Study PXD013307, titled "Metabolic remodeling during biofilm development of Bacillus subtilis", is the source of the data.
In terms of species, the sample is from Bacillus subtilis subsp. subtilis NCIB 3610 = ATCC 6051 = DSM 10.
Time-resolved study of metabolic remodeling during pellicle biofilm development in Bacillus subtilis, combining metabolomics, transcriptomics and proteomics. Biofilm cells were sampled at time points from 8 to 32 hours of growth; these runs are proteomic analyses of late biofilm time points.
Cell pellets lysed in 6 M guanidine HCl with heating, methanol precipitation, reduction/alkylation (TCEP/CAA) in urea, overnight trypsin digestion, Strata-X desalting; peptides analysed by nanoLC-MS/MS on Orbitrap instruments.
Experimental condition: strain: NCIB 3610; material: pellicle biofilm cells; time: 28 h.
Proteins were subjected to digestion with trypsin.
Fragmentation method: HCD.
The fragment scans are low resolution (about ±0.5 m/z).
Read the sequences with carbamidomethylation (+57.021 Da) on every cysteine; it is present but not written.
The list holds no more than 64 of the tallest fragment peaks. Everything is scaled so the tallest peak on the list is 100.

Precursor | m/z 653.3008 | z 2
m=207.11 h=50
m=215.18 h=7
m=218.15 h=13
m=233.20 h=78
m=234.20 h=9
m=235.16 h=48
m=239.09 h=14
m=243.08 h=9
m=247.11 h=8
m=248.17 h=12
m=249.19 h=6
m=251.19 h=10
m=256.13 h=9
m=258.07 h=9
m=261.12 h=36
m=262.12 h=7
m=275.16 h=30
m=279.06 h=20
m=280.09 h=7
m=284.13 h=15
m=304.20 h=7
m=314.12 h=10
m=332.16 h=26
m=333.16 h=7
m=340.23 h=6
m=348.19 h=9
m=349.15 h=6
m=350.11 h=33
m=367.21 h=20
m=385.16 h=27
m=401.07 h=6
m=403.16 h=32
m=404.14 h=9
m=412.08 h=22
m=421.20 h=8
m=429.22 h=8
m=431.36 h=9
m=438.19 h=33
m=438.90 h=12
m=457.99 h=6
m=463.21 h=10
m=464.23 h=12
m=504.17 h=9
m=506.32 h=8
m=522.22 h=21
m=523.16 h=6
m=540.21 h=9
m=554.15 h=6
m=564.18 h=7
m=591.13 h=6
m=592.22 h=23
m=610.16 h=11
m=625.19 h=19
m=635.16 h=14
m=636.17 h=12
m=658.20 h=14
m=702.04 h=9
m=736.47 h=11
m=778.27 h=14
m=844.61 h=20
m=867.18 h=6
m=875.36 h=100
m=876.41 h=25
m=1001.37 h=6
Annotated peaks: [(218.15, "y2"), (247.11, "a2"), (258.07, "b2-NH3"), (275.16, "b2"), (304.20, "a3"), (314.12, "b3-H2O"), (332.16, "b3"), (333.16, "y3"), (403.16, "a4"), (438.19, "y7^2"), (464.23, "y4"), (592.22, "y5"), (778.27, "y6"), (875.36, "y7"), (876.41, "y7 iso1")]
What it could be:
1) (pyro)-QYGVPWQMDAK (prob. 0.99)
PTMs: cyclisation to pyroglutamate on the N-terminus | Formula: C60H84N14O17S | Calculated monoisotopic mass: 1304.5860 Da | Error: +0.8 ppm | Share of listed intensity explained: 32% | Taxon: Bacillus subtilis | Order not shown by the fragments: Q1-Y2, A10-K11